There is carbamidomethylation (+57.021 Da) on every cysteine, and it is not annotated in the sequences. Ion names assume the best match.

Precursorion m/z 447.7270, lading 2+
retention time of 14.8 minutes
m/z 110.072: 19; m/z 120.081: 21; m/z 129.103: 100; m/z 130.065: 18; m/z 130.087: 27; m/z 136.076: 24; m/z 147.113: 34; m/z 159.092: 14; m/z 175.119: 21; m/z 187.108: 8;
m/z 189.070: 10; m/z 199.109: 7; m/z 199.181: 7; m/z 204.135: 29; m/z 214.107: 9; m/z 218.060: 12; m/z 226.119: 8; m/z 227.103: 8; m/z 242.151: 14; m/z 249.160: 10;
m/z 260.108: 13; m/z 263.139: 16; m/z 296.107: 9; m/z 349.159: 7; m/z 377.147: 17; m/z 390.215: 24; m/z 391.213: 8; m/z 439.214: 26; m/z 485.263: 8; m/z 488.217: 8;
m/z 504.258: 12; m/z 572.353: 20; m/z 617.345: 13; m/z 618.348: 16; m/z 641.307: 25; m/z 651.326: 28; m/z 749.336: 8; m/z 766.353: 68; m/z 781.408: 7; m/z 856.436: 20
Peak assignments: {"y1": 147.113, "y2": 204.135, "y3": 390.215, "y4": 504.258, "y5": 651.326, "y6": 766.353, "y1-H2O": 129.103, "y1-NH3": 130.087, "y2-NH3": 187.108, "b2-H2O": 226.119, "b2-NH3": 227.103, "b4-NH3": 488.217, "precursor-NH3(2+)": 439.214, "DFN internal": 377.147, "imm(F)": 120.081, "imm(W)": 159.092}
Matches: {"KDFNWGK": "very high"}
Modifications: none
Elemental formula: C42H59N11O11
Error: -0.1 ppm
Intensity explained: 57%
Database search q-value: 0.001
Protein: Epoxide hydrolase (ephx1, Q7ZVB4)
Protein positions: 99-105
Species: Danio rerio
Order not shown by the fragments: none

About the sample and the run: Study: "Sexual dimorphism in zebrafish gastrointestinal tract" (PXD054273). Derived from Danio rerio. The proteins had been digested by trypsin. The peptide ions were fragmented by HCD; the mass spectrometer was Q Exactive HF.